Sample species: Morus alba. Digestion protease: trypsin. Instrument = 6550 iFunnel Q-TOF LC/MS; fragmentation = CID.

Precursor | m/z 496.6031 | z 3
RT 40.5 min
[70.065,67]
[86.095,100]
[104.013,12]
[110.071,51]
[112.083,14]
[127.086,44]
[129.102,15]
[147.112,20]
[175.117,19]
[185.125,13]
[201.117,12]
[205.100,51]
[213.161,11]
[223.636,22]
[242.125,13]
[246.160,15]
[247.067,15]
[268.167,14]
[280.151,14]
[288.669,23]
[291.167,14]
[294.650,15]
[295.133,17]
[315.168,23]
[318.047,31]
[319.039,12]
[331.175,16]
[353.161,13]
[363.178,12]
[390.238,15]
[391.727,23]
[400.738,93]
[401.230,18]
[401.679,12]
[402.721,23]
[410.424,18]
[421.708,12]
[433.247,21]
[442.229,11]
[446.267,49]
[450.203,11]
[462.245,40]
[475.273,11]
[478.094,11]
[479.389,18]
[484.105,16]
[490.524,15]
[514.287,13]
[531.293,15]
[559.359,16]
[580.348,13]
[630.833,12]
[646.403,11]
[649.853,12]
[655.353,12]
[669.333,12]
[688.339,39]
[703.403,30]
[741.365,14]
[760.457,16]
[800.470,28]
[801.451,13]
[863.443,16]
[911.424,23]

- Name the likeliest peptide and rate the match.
  1. AHGPVPEPGSIVTAR (confident, 99%)

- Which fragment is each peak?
  y1 175.12, y2 246.16, y4 446.27, y4++ 223.64, y5 559.36, y7 703.40, y8 800.47, y8++ 400.74, b4 363.18, b5 462.25, b6++ 280.15, b7 688.34, b9++ 421.71, y8-H2O++ 391.73, b10-H2O 911.42, internal-IV 213.16, imm(P) 70.07, imm(L/I) 86.10, imm(H) 110.07